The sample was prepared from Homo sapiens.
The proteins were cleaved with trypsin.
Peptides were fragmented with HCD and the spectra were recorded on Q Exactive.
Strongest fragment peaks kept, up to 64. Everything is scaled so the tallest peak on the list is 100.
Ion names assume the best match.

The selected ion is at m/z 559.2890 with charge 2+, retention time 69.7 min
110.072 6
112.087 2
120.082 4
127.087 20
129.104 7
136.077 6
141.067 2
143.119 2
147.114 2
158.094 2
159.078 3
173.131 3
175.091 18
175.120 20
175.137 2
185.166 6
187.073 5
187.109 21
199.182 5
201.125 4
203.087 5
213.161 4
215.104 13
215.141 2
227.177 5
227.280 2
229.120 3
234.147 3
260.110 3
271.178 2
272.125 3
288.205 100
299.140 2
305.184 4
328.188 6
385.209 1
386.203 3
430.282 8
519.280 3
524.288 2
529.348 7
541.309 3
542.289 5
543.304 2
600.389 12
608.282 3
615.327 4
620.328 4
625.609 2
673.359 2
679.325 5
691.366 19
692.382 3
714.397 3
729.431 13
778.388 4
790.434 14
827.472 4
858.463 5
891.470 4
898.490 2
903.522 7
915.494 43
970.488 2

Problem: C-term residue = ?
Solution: Arginine, symbol R.

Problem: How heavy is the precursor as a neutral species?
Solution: A neutral mass of 1116.563 Da follows from (m/z − 1.00728) × 2.

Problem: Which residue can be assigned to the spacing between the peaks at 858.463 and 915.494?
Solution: Delta = 57.031; match: glycine (G) (residue mass 57.021).

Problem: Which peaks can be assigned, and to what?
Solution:
175.120: y1 +R
430.282: y4 +ALA
529.348: y5 +V
600.389: y6 +A
729.431: y7 +Q(deam)
858.463: y8 +E
915.494: y9 +G
203.087: b2 +AM
260.110: b3 +G
158.094: y1-NH3
175.091: a2
112.087: imm R-NH3

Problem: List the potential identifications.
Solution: AMGEQ(deam)AVALAR 98%

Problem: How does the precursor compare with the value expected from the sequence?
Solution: The error is +3.3 ppm, given a calculated m/z of 559.2871.

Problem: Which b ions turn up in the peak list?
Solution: b2 and b3.

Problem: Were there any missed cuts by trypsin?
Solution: None.